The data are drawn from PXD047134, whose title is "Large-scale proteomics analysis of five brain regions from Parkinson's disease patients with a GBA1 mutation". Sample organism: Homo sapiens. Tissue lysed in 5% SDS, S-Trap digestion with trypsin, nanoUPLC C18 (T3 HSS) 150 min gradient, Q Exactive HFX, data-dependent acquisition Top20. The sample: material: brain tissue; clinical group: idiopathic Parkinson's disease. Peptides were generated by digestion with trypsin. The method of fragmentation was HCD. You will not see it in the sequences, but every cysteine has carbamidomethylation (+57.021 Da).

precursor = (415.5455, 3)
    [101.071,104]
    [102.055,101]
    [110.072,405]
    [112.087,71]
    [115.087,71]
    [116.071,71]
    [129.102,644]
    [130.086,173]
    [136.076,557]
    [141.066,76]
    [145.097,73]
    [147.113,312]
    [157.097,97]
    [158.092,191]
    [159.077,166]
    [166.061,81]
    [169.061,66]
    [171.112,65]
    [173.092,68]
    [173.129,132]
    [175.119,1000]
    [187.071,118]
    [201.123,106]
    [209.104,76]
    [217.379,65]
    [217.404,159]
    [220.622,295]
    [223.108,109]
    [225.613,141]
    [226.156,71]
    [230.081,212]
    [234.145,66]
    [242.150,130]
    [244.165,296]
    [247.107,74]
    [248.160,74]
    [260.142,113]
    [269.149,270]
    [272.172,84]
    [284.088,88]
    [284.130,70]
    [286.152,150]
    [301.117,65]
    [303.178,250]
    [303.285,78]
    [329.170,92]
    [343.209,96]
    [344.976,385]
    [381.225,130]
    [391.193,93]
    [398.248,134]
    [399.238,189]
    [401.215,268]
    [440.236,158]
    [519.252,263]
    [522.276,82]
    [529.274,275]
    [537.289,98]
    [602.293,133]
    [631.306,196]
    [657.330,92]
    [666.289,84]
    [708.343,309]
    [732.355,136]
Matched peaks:
mz,ion
175.119,y_1
303.178,y_3
440.236,y_4
220.622,y_4^2
537.289,y_5
269.149,y_5^2
187.071,b_2
708.343,b_6
158.092,y_1-17
286.152,y_3-17
169.061,b_2-18
159.077,a_2
522.276,internal LHRD
102.055,imm E
110.072,imm H
112.087,imm R-17
Top candidate: GELHRDPHGAR (0.98)
Modified residues: none
Elemental formula: C51H81N21O16
Error: -1.9 ppm
Explained intensity: 34%
Protein's organism: Homo sapiens